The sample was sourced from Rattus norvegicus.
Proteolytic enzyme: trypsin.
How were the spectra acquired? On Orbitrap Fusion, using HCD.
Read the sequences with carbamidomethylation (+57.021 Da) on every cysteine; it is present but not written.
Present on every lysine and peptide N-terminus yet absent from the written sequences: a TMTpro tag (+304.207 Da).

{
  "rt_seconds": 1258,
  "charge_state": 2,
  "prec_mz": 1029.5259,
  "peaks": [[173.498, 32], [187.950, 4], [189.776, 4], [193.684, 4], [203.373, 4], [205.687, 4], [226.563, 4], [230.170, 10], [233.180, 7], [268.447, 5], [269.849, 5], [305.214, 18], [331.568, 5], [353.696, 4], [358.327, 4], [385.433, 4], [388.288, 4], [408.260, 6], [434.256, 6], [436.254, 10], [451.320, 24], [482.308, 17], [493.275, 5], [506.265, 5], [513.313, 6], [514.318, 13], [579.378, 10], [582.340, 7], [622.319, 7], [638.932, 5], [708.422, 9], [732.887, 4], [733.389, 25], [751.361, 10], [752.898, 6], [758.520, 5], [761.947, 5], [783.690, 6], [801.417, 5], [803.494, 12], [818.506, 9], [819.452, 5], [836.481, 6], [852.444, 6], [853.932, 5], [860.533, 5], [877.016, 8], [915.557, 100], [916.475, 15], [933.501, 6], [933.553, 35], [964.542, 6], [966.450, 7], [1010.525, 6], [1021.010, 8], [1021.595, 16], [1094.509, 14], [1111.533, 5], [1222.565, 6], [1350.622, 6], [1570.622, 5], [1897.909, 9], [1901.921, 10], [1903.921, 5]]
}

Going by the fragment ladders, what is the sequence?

The precursor has m/z 1029.5259 and charge 2+, which gives a neutral mass of 2057.037 Da.

In the y series, reading runs from the C-terminus and begins at water plus a proton (19.018):
y1 451.320: +432.302 = K(+304.21)
y2 579.378: +128.058 = Q
y3 708.422: +129.044 = E
y4 836.481: +128.059 = Q
y5 964.542: +128.061 = Q
From the last y ion to the intact peptide (MH+): 1093.50 = a gap (residues unknown)

The b series goes from the N-terminus, and its starting value is a proton (1.007):
b1 436.254: +435.247 = M with the terminal +304.21
b2 493.275: +57.021 = G
b3 622.319: +129.044 = E
b4 751.361: +129.042 = E
b6 966.450: +215.089 = possibly N + T, or Q + S
b7 1094.509: +128.059 = Q
b8 1222.565: +128.056 = Q
b9 1350.622: +128.057 = Q
What is left from the last b ion to MH+ less water: 689.41 = a gap (residues unknown)

These steps get as far as MGEE<gap 215.089>QQQEQK, leaving the gaps open.

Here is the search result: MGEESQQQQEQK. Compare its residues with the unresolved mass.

SQ weighs 215.091, for the gap of 215.089.
The whole peptide comes to 2057.034 Da, against 2057.037 measured.

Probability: 0.99
Ions assigned:
451.320: y1
579.378: y2
708.422: y3
836.481: y4
964.542: y5
436.254: b1
493.275: b2
622.319: b3
751.361: b4
966.450: b6
1094.509: b7
1222.565: b8
1350.622: b9
819.452: y4-NH3
408.260: a1
1021.010: precursor-NH3++
305.214: intact tag